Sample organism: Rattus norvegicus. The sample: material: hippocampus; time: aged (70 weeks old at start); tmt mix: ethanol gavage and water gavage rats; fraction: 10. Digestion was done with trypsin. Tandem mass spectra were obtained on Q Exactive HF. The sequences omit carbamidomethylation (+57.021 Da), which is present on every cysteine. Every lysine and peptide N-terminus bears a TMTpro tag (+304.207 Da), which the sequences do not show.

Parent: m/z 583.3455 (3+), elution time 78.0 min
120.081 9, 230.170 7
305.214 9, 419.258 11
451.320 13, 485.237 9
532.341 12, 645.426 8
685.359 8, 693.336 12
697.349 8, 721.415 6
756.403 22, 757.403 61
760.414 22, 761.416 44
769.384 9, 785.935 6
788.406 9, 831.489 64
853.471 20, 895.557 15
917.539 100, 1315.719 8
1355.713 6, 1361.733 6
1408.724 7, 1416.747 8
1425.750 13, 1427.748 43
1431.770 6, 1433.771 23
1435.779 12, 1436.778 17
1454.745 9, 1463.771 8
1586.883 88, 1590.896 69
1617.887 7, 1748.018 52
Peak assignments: y1 +K 451.320; y5 895.557; b1 +N 419.258; b2 +I 532.341; b3 +I 645.426; b5 +AD[Cation:Na] 853.471; parent 1748.018; imm. F 120.081; cleaved tag 305.214
Assignment: NIIADPVTFK + a sodium ion in place of a proton (+21.982 Da) (site open)
Match confidence: weak
Neutral mass: 1747.015 Da